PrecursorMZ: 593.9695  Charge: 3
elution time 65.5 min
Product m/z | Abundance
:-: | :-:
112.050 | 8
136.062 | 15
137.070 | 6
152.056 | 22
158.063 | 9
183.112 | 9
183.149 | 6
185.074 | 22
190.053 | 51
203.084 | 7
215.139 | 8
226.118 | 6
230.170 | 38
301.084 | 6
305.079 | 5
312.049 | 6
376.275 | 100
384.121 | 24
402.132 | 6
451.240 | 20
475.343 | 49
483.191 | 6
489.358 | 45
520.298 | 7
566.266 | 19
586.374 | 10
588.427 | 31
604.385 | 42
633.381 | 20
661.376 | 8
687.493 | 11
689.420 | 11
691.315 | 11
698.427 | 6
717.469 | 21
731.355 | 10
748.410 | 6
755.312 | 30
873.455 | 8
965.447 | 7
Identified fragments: y1 at 376.275, y2 at 475.343, y3 at 604.385, y4 at 717.469, b1 at 190.053, b2 at 305.079, b3 at 402.132, y3-H2O at 586.374, y10-H3PO4++ at 689.420, b3-H2O at 384.121, b6-H3PO4 at 755.312, b8-H3PO4 at 965.447, PQ internal at 226.118, tag ion at 230.170
Ranking:
- [Acetyl]-M[Oxidation]DPQRS[Phospho]PLLEVK[TMT6plex] (confidence 99%)
Mods: acetylation on the N-terminus, oxidation on M1, phosphorylation on S6 and a TMT 6/10/11-plex tag on K12
Formula: C71[13C]4H128N18[15N]O26PS
Calculated monoisotopic mass: 1778.8841 Da
Precursor error: +1.5 ppm
Bond coverage: 7 of 11
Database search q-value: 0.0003
From protein: Kinesin-like protein KIFC1 (KIFC1, Q9BW19)
Taxon: Homo sapiens
Precursor neutral mass: 1778.887 Da

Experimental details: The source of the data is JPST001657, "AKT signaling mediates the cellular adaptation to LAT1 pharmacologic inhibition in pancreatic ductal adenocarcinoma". Organism(s): Homo sapiens. Digested with trypsin. Source instrument: Q Exactive.